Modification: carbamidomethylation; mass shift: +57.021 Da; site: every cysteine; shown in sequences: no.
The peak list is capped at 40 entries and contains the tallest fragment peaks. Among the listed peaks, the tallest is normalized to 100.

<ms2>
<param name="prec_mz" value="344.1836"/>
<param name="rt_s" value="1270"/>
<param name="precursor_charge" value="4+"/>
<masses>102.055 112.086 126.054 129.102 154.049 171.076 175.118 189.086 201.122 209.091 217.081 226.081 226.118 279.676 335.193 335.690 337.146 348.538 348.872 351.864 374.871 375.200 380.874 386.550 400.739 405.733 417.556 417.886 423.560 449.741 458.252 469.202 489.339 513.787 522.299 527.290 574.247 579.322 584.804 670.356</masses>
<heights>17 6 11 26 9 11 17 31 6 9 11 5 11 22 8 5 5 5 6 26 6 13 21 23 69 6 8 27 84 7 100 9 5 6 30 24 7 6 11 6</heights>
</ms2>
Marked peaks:
458.252: y(7)++
400.739: y(6)++
189.086: a(2)
522.299: y(8)++
386.550: y(9)+++
279.676: y(4)++
102.055: Imm-E
175.118: y(1)
217.081: b(2)
335.193: y(5)-H2O++
449.741: y(7)-NH3++
574.247: b(5)
348.872: y(8)+++ M+1
579.322: y(9)++
112.086: Imm-R-NH3
670.356: y(5)-NH3
513.787: y(8)-NH3++
348.538: y(8)+++
Proposed peptide: SENKDIENLRR (0.99)
Formula: C55H96N20O21
Precursor error: -0.4 ppm
Share of listed intensity explained: 52%
Bond coverage: 6 of 10
Protein match: Kinectin (KTN1, Q86UP2)
Position in protein: 1194-1204
Precursor neutral mass: 1372.705 Da
Order taken from the database: S1-E2, I6-E7, N8-R10

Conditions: The sample derives from Homo sapiens. The proteins had been digested by trypsin. Fragmentation used: HCD.